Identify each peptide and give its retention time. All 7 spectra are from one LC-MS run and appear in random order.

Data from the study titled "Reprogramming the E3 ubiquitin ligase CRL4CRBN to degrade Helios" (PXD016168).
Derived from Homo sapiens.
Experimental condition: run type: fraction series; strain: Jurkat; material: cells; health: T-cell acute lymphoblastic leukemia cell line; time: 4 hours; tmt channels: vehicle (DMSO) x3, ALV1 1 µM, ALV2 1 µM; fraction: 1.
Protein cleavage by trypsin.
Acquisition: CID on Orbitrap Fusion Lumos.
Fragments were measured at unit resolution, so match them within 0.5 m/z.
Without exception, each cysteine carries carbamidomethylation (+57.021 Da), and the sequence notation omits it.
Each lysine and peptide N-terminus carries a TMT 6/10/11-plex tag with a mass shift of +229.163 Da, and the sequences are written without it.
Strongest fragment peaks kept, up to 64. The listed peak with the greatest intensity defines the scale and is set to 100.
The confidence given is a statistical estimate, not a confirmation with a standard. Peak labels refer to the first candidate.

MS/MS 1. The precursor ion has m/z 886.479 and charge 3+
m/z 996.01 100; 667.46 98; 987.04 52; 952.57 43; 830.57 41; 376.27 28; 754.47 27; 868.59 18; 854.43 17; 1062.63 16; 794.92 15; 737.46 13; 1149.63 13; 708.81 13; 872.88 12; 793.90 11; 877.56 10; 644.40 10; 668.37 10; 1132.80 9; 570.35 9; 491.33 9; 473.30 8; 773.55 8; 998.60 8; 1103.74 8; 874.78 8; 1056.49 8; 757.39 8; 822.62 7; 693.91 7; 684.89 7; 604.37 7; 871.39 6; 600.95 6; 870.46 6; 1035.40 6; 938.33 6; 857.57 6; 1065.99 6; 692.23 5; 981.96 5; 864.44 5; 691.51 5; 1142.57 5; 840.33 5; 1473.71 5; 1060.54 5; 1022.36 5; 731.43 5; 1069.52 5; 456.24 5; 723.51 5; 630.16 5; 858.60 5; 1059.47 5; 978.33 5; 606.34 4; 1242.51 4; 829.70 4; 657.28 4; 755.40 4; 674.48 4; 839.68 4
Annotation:
- y1, 376.27
- y2, 473.30
- y3, 570.35
- y4, 667.46
- y5, 754.47
- y7, 998.60
- y8, 1069.52
- y14^2, 871.39
- b10^2, 600.95
- b11^2, 644.40
- b12^2, 693.91
- b13, 1473.71
- b14^2, 794.92
- b15^2, 830.57
- b17^2, 952.57
- b18^2, 996.01
- y13-H2O^2, 793.90
- b12-H2O^2, 684.89
- b18-H2O^2, 987.04
- b21-H2O^2, 1132.80
- b13^2 or y5-NH3, 737.46
- y4 iso1, 668.37
- y5 iso1, 755.40
Proposed sequence: AAVGVSMAHFSVSDALMSPPPK - 0.99
tR = 164.7 min

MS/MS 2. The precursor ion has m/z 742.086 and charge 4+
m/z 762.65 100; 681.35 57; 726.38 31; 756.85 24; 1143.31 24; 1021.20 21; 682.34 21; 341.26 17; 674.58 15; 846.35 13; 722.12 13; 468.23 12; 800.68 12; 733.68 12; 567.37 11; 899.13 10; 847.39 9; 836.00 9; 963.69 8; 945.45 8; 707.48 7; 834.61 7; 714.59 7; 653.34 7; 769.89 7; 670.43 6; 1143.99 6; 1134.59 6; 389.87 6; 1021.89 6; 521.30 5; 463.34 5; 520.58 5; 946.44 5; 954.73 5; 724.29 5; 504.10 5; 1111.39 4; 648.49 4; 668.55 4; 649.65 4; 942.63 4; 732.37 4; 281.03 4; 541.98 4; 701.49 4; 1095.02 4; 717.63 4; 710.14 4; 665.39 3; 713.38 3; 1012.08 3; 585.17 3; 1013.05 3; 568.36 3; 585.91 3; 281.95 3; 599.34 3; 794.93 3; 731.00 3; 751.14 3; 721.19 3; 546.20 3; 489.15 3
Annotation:
- y4, 546.20
- y6, 732.37
- y7, 846.35
- y8, 945.45
- y11^2, 648.49
- y13^2, 769.89
- y15^2, 899.13
- y16^2, 963.69
- y17^2, 1021.20
- y19^2, 1143.31
- y20^3, 800.68
- b2, 468.23
- b3, 567.37
- b4, 681.35
- b4^2, 341.26
- b12^2, 836.00
- b15^3, 674.58
- y19^3 or b11-H2O^2, 762.65
- b3 iso1, 568.36
- b4 iso1, 682.34
- y8 iso1, 946.44
Proposed sequence: THVNPM(ox)DEEENEVNHVNGEQENR - 0.99
tR = 13.1 min

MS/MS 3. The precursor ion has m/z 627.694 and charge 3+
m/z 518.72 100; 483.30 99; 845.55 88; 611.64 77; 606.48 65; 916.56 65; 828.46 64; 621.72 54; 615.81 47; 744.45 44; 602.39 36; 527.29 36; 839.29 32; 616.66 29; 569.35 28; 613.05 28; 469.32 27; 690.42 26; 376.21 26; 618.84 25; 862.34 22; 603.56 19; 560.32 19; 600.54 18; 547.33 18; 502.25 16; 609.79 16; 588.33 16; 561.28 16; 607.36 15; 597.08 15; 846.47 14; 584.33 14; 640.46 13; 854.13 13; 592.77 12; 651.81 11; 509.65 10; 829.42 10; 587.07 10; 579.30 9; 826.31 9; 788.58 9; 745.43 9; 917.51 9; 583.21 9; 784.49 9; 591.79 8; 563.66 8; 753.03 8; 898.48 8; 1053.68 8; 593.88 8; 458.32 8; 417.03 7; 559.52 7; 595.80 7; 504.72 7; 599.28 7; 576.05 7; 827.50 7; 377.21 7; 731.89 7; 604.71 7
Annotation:
- y4, 502.25
- y6, 744.45
- y7, 845.55
- y8, 916.56
- y9, 1053.68
- y9^2, 527.29
- y10^2, 591.79
- y11^2, 640.46
- b4, 602.39
- b6, 828.46
- b8^2, 518.72
- b9^2, 569.35
- b11^2, 690.42
- b14^2, 854.13
- b4-H2O, 584.33
- b9-H2O^2, 560.32
- b12-H2O^2, 731.89
- b13-H2O^2, 788.58
- b7^2 or b3-H2O, 483.30
- parent-H2O^3, 621.72
- b4 iso1, 603.56
- y6 iso1, 745.43
- b6 iso1, 829.42
- y7 iso1, 846.47
- y8 iso1, 917.51
Proposed sequence: AVTTPEHATLETILR - 0.99
tR = 99.7 min

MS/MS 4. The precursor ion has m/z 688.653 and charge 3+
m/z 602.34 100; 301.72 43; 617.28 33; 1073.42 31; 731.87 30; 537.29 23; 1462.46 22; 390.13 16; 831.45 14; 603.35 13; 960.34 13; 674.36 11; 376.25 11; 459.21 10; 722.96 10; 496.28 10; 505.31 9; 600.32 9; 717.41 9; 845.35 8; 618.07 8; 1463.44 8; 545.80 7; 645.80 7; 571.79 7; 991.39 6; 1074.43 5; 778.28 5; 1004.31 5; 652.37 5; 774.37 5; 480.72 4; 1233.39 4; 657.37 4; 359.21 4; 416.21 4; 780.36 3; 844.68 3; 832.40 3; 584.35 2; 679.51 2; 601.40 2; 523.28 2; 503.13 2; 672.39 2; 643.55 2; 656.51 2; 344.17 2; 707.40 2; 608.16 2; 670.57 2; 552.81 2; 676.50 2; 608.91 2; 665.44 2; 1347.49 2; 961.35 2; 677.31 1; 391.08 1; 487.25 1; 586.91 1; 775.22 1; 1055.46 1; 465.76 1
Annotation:
- y1, 376.25
- y2, 505.31
- y3, 602.34
- y3^2, 301.72
- y4, 717.41
- y5, 774.37
- y6, 831.45
- y6^2, 416.21
- y7, 991.39
- y7^2, 496.28
- b1, 344.17
- b2, 459.21
- b5, 845.35
- b6, 960.34
- b6^2, 480.72
- b7, 1073.42
- b7^2, 537.29
- b8, 1233.39
- b8^2, 617.28
- b9^2, 645.80
- b10, 1347.49
- b10^2, 674.36
- b11, 1462.46
- b11^2, 731.87
- b12^2, 780.36
- y3-H2O, 584.35
- b11-H2O^2, 722.96
- a4, 657.37
- y3 iso1, 603.35
- y5 iso1, 775.22
- y6 iso1, 832.40
- b6 iso1, 961.35
- b7 iso1, 1074.43
- b11 iso1, 1463.44
Proposed sequence: NDPECDLCGGDPEK - 0.99
tR = 37.8 min

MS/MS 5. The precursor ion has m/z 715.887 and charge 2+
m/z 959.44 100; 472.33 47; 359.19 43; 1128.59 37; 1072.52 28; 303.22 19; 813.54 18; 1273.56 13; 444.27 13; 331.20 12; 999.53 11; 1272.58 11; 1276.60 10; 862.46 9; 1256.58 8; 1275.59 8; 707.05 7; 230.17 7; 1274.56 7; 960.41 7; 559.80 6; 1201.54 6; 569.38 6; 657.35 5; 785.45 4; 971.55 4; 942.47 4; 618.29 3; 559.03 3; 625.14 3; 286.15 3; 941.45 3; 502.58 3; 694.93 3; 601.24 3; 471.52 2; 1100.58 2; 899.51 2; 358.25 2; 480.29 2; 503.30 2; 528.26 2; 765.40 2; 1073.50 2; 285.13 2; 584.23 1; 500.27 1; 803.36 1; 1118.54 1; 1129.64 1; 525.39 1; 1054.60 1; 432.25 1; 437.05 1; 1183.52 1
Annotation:
- y2, 303.22
- y3, 432.25
- y4, 618.29
- y6, 862.46
- y7, 959.44
- y8, 1072.52
- b1, 359.19
- b2, 472.33
- b3, 569.38
- b5, 813.54
- b6, 999.53
- b7, 1128.59
- b8, 1256.58
- y2-H2O, 285.13
- y2-NH3, 286.15
- y4-NH3, 601.24
- y7-H2O, 941.45
- y7-NH3, 942.47
- a1, 331.20
- a2, 444.27
- a5, 785.45
- a6, 971.55
- a7, 1100.58
- parent-H2O^2, 707.05
- y7 iso1, 960.41
- y8 iso1, 1073.50
- b7 iso1, 1129.64
Proposed sequence: ELPPFWEQR - 0.99
tR = 127.1 min

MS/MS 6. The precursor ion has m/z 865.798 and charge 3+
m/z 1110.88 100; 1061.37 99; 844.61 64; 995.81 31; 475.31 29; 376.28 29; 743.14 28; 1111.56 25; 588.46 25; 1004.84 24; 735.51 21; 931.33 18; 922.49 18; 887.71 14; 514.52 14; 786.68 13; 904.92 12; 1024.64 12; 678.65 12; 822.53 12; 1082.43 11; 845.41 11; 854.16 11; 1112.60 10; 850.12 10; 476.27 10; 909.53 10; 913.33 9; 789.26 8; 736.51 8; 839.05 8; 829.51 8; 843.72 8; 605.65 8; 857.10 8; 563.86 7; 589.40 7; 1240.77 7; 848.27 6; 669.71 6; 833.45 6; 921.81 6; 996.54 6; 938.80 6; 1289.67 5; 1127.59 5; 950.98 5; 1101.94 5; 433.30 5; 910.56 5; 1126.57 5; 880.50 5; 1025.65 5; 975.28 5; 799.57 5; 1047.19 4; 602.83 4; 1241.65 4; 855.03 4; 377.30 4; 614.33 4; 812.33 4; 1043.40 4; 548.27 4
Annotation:
- y1, 376.28
- y2, 475.31
- y3, 588.46
- y4, 735.51
- y5, 822.53
- y6, 909.53
- y7, 1024.64
- y8, 1111.56
- y9, 1240.77
- b6, 880.50
- b7^2, 514.52
- b8, 1126.57
- b8^2, 563.86
- b9^2, 614.33
- b10^2, 678.65
- b11^2, 743.14
- b12^2, 786.68
- b14^2, 887.71
- b15^2, 931.33
- b16^2, 1004.84
- b17^2, 1061.37
- b18^2, 1110.88
- y1 iso1, 377.30
- y2 iso1, 476.27
- y3 iso1, 589.40
- y4 iso1, 736.51
- y6 iso1, 910.56
- y7 iso1, 1025.65
- y8 iso1, 1112.60
- y9 iso1, 1241.65
Proposed sequence: LHDSVVM(ox)VTQESDSSFLVK - 0.99
tR = 126.3 min

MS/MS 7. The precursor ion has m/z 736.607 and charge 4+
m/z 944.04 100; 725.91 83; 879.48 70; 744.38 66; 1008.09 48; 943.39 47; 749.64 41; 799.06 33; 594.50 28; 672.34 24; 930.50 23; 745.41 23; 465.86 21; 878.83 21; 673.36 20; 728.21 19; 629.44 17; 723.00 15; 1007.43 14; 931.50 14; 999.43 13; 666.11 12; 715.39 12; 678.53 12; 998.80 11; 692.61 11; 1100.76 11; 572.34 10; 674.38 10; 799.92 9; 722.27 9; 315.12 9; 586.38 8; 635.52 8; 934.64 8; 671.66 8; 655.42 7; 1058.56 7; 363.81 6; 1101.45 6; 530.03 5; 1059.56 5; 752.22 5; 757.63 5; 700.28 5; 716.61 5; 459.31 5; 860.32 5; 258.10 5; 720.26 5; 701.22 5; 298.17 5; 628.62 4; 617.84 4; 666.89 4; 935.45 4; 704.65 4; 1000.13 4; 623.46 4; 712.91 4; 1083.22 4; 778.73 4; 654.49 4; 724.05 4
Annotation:
- y11^2, 635.52
- y12^2, 692.61
- y13^2, 749.64
- y14^2, 799.06
- y15^2, 878.83
- y15^3, 586.38
- y16^2, 943.39
- y16^3, 629.44
- y17^2, 1007.43
- y17^3, 672.34
- y18^2, 1100.76
- b2, 459.31
- b3, 572.34
- b5, 744.38
- b6, 930.50
- b6^2, 465.86
- b7, 1058.56
- b8^2, 594.50
- y6-NH3, 722.27
- b4-H2O, 655.42
- b5 iso1, 745.41
- b6 iso1, 931.50
- b7 iso1, 1059.56
Proposed sequence: NDITAWQECVNNSMAQLEHQAVR - 0.99
tR = 184.3 min